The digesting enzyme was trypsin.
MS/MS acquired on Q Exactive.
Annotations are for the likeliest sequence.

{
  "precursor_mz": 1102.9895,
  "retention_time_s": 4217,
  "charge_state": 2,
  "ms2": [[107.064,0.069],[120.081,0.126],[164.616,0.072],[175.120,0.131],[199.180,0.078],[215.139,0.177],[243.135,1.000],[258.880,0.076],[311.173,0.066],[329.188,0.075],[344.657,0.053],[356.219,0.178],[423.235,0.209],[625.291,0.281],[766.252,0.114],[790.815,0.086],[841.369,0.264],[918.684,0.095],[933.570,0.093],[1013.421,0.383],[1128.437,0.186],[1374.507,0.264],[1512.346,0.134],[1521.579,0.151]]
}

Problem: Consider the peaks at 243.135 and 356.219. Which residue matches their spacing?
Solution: For a gap of 113.084, the match is leucine or isoleucine (L/I), with residue mass 113.084.

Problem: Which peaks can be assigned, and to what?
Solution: [(120.081, "Imm-F"), (175.120, "y1"), (215.139, "a2"), (243.135, "b2"), (356.219, "b3"), (423.235, "y3"), (625.291, "y5"), (841.369, "y7"), (1013.421, "y9"), (1128.437, "y10"), (1374.507, "y12"), (1521.579, "y13")]

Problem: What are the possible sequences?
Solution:
#1 IEILNTFMDN[Deamidated]GDTDSDTFR: firm, 99%

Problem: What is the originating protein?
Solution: Transcription elongation factor GreA (greA, A0A0B7GV08, Treponema phagedenis), residues 467 to 485.

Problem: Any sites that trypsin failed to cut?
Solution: Zero.

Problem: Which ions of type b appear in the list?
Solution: b2 and b3.